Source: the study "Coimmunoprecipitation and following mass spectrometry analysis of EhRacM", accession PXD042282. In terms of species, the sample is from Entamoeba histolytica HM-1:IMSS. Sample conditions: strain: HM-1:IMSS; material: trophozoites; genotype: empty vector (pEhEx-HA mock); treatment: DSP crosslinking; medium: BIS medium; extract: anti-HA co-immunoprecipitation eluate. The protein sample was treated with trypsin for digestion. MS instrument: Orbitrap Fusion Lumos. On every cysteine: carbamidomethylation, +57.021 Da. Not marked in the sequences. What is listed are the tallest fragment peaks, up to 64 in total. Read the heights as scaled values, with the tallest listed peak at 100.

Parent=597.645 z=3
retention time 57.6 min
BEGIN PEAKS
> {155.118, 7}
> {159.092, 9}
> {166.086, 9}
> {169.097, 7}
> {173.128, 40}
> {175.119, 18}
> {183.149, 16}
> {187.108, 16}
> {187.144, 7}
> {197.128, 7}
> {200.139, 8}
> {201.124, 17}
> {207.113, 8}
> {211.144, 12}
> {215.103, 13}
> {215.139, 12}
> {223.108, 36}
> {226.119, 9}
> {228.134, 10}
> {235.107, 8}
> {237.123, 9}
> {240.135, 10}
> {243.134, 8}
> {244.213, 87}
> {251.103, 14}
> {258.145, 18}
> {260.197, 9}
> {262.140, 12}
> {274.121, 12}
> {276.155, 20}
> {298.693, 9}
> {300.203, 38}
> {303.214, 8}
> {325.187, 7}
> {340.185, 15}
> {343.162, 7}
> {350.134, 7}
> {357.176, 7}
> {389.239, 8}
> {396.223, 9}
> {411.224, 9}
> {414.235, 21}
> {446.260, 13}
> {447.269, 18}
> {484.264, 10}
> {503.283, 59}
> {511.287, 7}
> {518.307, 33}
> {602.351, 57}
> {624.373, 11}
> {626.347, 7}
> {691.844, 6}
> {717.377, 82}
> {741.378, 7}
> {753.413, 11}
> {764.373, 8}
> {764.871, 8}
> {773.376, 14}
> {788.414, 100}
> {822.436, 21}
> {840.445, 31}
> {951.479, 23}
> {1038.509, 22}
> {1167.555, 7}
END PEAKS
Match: VDKAPLESYADVGGLEK
How sure: 99%
PTMs: none
Formula: C79H127N19O28
Calculated monoisotopic mass: 1789.9098 Da
Explained intensity: 63%
Bonds covered: 13 of 16
Taxon: Entamoeba histolytica
Measured neutral mass: 1789.913 Da
Peaks accounted for:
276.155: y2
389.239: y3
446.260: y4
503.283: y5
602.351: y6
717.377: y7
788.414: y8
951.479: y9
1038.509: y10
1167.555: y11
215.103: b2
414.235: b4
511.287: b5
624.373: b6
753.413: b7
840.445: b8
258.145: y2-H2O
325.187: b3-H2O
396.223: b4-H2O
822.436: b8-H2O
187.108: a2
169.097: int. AP
183.149: int. PL-CO
200.139: int. KA
207.113: int. YA-CO
211.144: int. PL
215.139: int. LE-CO
223.108: int. SY-CO
228.134: int. GGL
235.107: int. YA
243.134: int. LE
251.103: int. SY
340.185: int. PLE
343.162: int. ADVG
350.134: int. YAD
357.176: int. GGLE
411.224: int. APLE